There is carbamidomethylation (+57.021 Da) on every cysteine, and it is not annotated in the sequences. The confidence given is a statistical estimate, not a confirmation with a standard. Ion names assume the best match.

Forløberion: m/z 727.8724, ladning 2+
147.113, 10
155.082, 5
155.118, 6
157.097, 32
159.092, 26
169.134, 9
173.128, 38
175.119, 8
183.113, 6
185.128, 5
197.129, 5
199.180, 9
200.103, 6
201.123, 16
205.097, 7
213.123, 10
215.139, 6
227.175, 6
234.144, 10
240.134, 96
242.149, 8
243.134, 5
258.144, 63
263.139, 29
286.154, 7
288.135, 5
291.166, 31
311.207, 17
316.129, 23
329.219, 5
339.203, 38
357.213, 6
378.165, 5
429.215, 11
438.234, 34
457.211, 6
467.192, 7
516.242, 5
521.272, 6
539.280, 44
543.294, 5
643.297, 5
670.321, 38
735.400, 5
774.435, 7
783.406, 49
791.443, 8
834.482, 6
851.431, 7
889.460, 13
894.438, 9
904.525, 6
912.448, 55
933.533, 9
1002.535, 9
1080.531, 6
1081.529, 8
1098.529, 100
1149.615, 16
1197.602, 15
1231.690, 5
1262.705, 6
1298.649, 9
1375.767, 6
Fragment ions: 147.11 [y1 +K], 234.14 [y2 +S], 291.17 [y3 +G], 438.23 [y4 +F], 539.28 [y5 +T], 670.32 [y6 +M], 783.41 [y7 +L], 912.45 [y8 +E], 1098.53 [y9 +W], 1197.60 [y10 +V], 1298.65 [y11 +T], 157.10 [b2 +GV], 258.14 [b3 +T], 357.21 [b4 +V], 543.29 [b5 +W], 521.27 [y5-18], 894.44 [y8-18], 240.13 [b3-18], 339.20 [b4-18], 329.22 [a4], 173.13 [internal-VT-28], 183.11 [internal-VT-18], 201.12 [internal-VT], 205.10 [internal-FG], 215.14 [internal-EL-28], 243.13 [internal-EL], 286.15 [internal-VW], 288.14 [internal-WE-28], 316.13 [internal-WE], 429.22 [internal-WEL], 516.24 [internal-TVWE], 159.09 [imm(W)]
First choice: GVTVWELMTFGSK
Reliability: 99%
PTMs: none | Formula: C67H103N15O19S | Precursor error: +1.9 ppm | Cleavages seen: 11 of 12 | From protein: Epidermal growth factor receptor (EGFR, P00533) | Protein's organism: Homo sapiens | Precursor neutral mass: 1453.730 Da

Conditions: Sample origin: Homo sapiens. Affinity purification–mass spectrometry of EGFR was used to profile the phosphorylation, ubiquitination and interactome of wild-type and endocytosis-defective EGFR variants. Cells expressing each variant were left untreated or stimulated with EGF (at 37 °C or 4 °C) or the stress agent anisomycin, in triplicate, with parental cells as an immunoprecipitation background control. Experimental condition: material: cells; genotype: wild type EGFR; extract: EGFR immunoprecipitate; method: AP-MS, Q Exactive. Ions fragmented via HCD.